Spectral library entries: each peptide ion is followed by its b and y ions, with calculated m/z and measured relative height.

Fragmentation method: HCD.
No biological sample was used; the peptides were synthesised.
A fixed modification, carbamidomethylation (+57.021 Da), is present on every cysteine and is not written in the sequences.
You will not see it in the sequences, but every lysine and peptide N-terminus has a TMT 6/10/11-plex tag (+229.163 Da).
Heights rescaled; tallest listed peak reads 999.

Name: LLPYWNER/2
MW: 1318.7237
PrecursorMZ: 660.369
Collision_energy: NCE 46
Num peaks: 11
175.119 549 y1
304.162 70 y2
343.254 999 b1
418.204 60 y3
456.338 749 b2
553.391 70 b3
604.284 70 y4
716.454 140 b4
767.347 40 y5
864.400 140 y6
977.484 40 y7

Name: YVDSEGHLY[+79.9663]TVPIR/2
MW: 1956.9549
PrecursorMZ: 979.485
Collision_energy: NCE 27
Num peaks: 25
175.119 230 y1
288.203 20 y2
385.256 529 y3
393.234 240 b1
484.324 60 y4
492.302 200 b2
585.372 70 y5
607.329 999 b3
694.361 70 b4
737.826 40 b10++
783.372 20 y13++
787.360 60 b11++
823.404 270 b5
828.402 90 y6
880.425 80 b6
892.429 30 b13++
941.486 100 y7
1017.484 80 b7
1078.545 50 y8
1130.568 40 b8
1135.566 190 y9
1351.641 300 y11
1466.667 50 y12
1565.736 30 y13
1573.714 50 b11

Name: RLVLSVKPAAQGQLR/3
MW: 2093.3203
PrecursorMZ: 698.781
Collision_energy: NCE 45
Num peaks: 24
175.119 999 y1
288.203 103 y2
386.271 425 b1
399.774 57 b5++
473.283 138 y4
499.355 34 b2
598.424 92 b3
599.367 46 y9++
601.342 80 y5
627.937 241 b7++
672.379 138 y6
676.463 34 b8++
692.417 69 y11++
711.508 57 b4
711.982 103 b9++
743.416 103 y7
747.500 92 b10++
798.540 126 b5
811.530 69 b11++
840.040 57 b12++
840.469 758 y8
897.608 264 b6
1197.727 69 y9
1383.827 57 y11

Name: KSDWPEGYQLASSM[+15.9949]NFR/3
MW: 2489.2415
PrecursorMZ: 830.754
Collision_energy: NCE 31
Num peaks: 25
175.119 42 y1
395.247 999 b3++
488.287 187 b4++
536.813 42 b5++
601.335 229 b6++
629.845 146 b7++
670.298 21 y5
711.377 166 b8++
757.330 83 y6
758.348 62 y13++
775.406 354 b9++
789.487 146 b3
828.367 146 y7
831.948 166 b10++
867.467 104 b11++
910.983 42 b12++
941.451 104 y8
975.566 104 b4
1069.510 62 y9
1201.662 21 b6
1258.683 21 b7
1289.594 62 y11
1421.747 21 b8
1515.690 42 y13
1701.769 42 y14

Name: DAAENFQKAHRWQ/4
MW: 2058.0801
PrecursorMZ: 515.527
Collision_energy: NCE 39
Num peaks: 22
147.076 50 y1
313.662 50 y4++
333.156 30 y2
345.197 380 b1
349.180 20 y5++
352.208 20 y6+++
416.234 809 b2
443.917 40 y8+++
487.271 999 b3
489.257 160 y3
524.284 20 b10+++
527.809 440 y6++
591.838 360 y7++
616.314 559 b4
626.316 180 y4
665.372 230 y8++
681.875 30 b8++
697.353 190 y5
722.394 120 y9++
730.357 350 b5
786.915 30 y10++
877.425 40 b6

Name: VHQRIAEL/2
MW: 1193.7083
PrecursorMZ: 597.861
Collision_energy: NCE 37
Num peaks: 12
132.102 77 y1
261.145 77 y2
329.239 692 b1
375.732 845 b4++
432.274 230 b5++
433.746 77 y7++
466.298 538 b2
467.793 384 b6++
532.314 999 b7++
594.356 230 b3
729.425 307 y6
866.484 999 y7

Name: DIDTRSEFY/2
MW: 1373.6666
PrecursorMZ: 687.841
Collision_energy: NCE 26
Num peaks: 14
182.081 30 y1
329.150 50 y2
345.197 90 b1
415.732 70 b5++
458.281 30 b2
459.248 20 b6++
523.769 170 b7++
573.308 999 b3
597.304 110 b8++
674.356 20 b4
701.325 10 y5
802.373 829 y6
917.400 20 y7
1030.484 90 y8

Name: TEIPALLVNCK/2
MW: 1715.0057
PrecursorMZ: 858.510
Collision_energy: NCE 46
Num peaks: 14
331.218 380 b1
376.276 100 y1
460.260 999 b2
536.306 110 y2
572.341 10 y8++
573.345 240 b3
650.349 110 y3
670.397 60 b4
741.434 140 b5
749.418 50 y4
854.518 60 b6
862.502 20 y5
967.603 10 b7
1143.676 10 y8

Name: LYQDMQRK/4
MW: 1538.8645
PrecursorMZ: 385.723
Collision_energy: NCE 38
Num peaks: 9
266.692 60 y2++
330.721 120 y3++
376.276 490 y1
396.242 999 y4++
453.755 460 y5++
506.318 440 b2
517.784 739 y6++
599.316 70 y7++
880.444 50 b5

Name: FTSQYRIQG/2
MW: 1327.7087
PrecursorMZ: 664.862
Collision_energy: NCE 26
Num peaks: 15
204.098 180 y2
317.182 110 y3
377.239 579 b1
473.283 50 y4
478.286 220 b2
506.774 839 b6++
563.316 250 b7++
565.318 170 b3
627.346 999 b8++
636.346 619 y5
693.377 719 b4
764.405 50 y6
851.437 250 y7
856.440 180 b5
952.485 649 y8

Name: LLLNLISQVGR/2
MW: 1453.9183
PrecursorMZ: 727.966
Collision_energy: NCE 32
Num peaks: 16
175.119 250 y1
331.209 130 y3
343.254 889 b1
456.338 729 b2
546.299 190 y5
569.422 330 b3
683.465 370 b4
772.468 150 y7
796.549 529 b5
886.510 430 y8
909.633 250 b6
999.595 699 y9
1112.679 999 y10
1124.724 190 b8
1223.792 160 b9
1280.814 170 b10

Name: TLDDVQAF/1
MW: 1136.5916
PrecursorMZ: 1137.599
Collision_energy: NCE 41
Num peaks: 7
166.086 20 y1
331.218 330 b1
444.302 90 b2
559.329 370 b3
674.356 999 b4
773.424 60 b5
901.483 30 b6

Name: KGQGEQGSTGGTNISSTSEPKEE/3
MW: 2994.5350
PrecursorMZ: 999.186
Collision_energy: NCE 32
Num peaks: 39
294.218 20 b1++
366.210 50 y4++
386.758 30 b3++
479.790 110 b5++
543.819 110 b6++
572.330 80 b7++
587.428 70 b1
615.846 150 b8++
634.361 40 y3
666.370 210 b9++
694.880 140 b10++
723.391 180 b11++
731.414 909 y4
772.508 30 b3
773.915 270 b12++
829.530 20 b4
830.936 999 b13++
860.456 150 y5
887.478 609 b14++
930.994 280 b15++
947.488 280 y6
958.572 80 b5
974.510 90 b16++
1025.034 80 b17++
1048.536 180 y7
1068.550 40 b18++
1086.631 80 b6
1133.072 190 b19++
1135.568 250 y8
1143.652 40 b7
1222.600 609 y9
1230.684 60 b8
1331.732 40 b9
1335.684 70 y10
1388.753 40 b10
1445.775 10 b11
1449.727 50 y11
1546.823 20 b12
1664.818 20 y14